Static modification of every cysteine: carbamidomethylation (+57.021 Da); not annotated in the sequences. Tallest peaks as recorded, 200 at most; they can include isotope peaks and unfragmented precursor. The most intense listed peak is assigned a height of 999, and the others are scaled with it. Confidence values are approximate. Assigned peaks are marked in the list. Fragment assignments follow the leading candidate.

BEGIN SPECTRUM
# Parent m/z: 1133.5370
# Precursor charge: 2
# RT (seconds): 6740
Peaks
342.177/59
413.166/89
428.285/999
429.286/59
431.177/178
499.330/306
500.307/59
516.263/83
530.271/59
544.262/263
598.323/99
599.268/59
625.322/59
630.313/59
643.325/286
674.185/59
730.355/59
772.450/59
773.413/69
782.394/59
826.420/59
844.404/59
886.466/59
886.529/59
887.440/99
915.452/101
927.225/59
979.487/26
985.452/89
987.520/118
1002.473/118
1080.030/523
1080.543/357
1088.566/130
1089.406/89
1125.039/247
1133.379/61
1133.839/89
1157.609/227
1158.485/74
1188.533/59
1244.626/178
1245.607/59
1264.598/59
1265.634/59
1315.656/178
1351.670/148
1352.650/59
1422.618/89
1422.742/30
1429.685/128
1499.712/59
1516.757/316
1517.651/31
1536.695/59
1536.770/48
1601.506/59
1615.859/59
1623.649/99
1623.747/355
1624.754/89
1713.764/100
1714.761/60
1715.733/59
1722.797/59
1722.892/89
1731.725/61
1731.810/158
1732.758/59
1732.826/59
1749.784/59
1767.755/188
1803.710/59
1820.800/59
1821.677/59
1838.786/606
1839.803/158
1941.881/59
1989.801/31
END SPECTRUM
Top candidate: no peptide assigned
Precursor neutral mass: 2265.059 Da

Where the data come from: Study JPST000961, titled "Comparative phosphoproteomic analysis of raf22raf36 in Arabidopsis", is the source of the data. The specimen is from Arabidopsis thaliana. Phosphopeptide-enriched protein digests from Arabidopsis plants analysed by LC-MS/MS on a TripleTOF 5600. Protease used: trypsin. The instrument in this experiment was TripleTOF 5600.